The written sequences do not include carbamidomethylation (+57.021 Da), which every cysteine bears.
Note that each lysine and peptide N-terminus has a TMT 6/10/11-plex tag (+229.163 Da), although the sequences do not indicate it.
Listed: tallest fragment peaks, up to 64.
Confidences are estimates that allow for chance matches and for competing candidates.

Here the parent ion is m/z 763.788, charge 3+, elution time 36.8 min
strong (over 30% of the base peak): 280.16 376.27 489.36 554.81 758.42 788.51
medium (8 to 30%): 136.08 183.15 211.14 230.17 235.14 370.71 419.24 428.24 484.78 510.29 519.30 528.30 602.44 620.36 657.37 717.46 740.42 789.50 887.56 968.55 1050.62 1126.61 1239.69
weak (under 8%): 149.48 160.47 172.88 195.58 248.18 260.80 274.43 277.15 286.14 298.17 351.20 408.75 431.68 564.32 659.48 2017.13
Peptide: VAEQTPLSALYVAN(deam)LIK (near certain)
Calculated mass: 2288.3397 Da | Explained intensity: 69% | Bonds covered: 11 of 16 | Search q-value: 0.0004 | Protein's organism: Gallus gallus | Precursor neutral mass: 2288.342 Da | Order taken from the database: V1-Q4, P6-L7, S8-A9
Peak labels: Y immonium at 136.08 | PL-CO internal at 183.15 | PL internal at 211.14 | whole tag at 230.17 | LY internal at 277.15 | PLS-H2O internal at 280.16 | VAN(deam) internal at 286.14 | PLS internal at 298.17 | y1 at 376.27 | y2 at 489.36 | y3 at 602.44 | b4 at 657.37 | y4 at 717.46 | b5-H2O at 740.42 | b5 at 758.42 | y5 at 788.51 | y6 at 887.56 | b7 at 968.55 | y7 at 1050.62 | b9 at 1126.61 | b10 at 1239.69

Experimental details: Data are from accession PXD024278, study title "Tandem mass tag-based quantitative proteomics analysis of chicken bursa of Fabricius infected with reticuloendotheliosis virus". Source organism: Gallus gallus. Conditions of this sample: strain: specific-pathogen-free chicken; material: bursa of Fabricius; fraction: 8. Enzymatic digestion was performed using trypsin. Spectra were acquired by HCD fragmentation; the instrument was Q Exactive Plus.